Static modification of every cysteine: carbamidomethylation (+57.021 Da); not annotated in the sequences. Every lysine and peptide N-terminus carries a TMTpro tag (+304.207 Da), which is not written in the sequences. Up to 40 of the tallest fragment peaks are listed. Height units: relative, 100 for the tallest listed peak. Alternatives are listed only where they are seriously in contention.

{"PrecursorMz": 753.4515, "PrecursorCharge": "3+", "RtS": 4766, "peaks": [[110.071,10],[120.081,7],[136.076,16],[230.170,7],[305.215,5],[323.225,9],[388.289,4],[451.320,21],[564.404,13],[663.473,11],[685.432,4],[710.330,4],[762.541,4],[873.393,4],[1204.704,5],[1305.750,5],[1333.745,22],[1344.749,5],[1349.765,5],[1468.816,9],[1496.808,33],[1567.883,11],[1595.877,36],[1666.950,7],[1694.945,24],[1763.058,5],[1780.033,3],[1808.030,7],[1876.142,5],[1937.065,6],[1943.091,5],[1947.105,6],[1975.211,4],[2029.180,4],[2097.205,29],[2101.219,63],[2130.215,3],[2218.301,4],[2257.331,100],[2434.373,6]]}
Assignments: b10 = 1595.877, b9 = 1496.808, b11 = 1694.945, b8 = 1333.745, y1 = 451.320, immonium Y = 136.076, y2 = 564.404, a10 = 1567.883, y3 = 663.473, a9 = 1468.816, b12 = 1808.030, a11 = 1666.950, whole tag = 305.215, a8 = 1305.750, b7 = 1204.704, b3-NH3 = 685.432, y4 = 762.541, a12 = 1780.033
Top hit: QLRPLYEEYVVLK - 0.99
Formula: C94[13C]14H174N20[15N]4O27; Matched intensity: 45%; Bonds covered: 6 of 12; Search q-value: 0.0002; Protein: Angiotensin-converting enzyme 2 (Ace2, Q5EGZ1); Taxon: Rattus norvegicus; Neutral mass: 2257.333 Da; Order not shown by the fragments: Q1-E7

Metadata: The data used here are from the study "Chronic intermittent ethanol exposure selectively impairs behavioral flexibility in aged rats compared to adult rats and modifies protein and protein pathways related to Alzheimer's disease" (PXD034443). Sample organism: Rattus norvegicus. The sample: material: hippocampus; time: young adult (8 weeks old at start); tmt mix: ethanol gavage and water gavage rats; fraction: 10. The digest was prepared with trypsin. Note that the instrument was Q Exactive HF.